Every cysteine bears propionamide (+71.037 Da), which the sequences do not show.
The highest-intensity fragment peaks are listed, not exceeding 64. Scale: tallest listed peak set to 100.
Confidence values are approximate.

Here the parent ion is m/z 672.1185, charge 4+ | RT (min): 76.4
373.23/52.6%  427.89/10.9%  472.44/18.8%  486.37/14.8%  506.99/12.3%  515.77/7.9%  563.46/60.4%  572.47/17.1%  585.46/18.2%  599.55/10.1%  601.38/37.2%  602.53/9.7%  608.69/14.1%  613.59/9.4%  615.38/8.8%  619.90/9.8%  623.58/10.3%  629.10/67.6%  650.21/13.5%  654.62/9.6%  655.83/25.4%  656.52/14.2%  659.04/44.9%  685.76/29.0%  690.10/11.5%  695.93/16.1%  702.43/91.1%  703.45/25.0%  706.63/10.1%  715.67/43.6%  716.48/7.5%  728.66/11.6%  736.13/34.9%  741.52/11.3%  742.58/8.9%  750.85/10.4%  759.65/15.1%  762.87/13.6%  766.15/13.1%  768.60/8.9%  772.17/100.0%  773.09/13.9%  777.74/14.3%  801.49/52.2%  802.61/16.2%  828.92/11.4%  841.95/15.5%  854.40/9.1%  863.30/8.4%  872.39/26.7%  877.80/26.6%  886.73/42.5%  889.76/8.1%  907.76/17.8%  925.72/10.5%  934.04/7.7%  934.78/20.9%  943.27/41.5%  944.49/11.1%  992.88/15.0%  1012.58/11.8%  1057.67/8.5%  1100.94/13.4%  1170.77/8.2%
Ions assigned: 373.23 y3 +PEK; 486.37 y4 +I; 601.38 y5 +D; 702.43 y6 +T; 801.49 y7 +V; 659.04 y12^2+; 715.67 y13^2+ +L; 772.17 y14^2+ +L; 907.76 y17^2+ +ASL; 585.46 b6; 515.77 b11^2+; 629.10 b13^2+ +LL; 736.13 b15^2+ +LT; 886.73 b18^2+ +TEA; 943.27 b19^2+ +L; 992.88 b20^2+ +V; 1012.58 b11-H2O; 619.90 b13-H2O^2+; 841.95 b17-H2O^2+; 934.04 b19-H2O^2+; 872.39 y16^2+ or b9; 602.53 y5 isotope; 703.45 y6 isotope; 802.61 y7 isotope
Peptide candidates:
1. SALQNASSIASLLLTTEALVTDIPEK: 99%
Mods: none
Chemical formula: C117H201N29O42
Calculated monoisotopic mass: 2684.4484 Da
Error: -1.3 ppm
Residues whose order the peaks leave open: S1-A6, S7-I9, A10-S11, T16-A18, P24-K26

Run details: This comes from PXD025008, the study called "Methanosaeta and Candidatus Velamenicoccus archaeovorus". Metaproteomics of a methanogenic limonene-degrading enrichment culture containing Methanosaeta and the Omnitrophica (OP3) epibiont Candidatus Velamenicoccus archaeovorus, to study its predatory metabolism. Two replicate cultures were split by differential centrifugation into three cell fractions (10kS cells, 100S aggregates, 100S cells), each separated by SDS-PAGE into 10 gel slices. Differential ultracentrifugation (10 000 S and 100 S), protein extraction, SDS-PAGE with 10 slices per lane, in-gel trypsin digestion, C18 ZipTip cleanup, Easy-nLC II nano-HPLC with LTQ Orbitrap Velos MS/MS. The sample: run type: fraction series; organism: Methanosaeta and Candidatus Velamenicoccus archaeovorus (enrichment culture); material: cells; medium: methanogenic medium with limonene as carbon source; extract: 10 000 S pellet (10kS cells); fraction: gel slice 04. Protein digestion was performed with trypsin. Peptides were fragmented with CID and the spectra were recorded on LTQ Orbitrap Velos. Fragment m/z values are accurate only to about 0.5.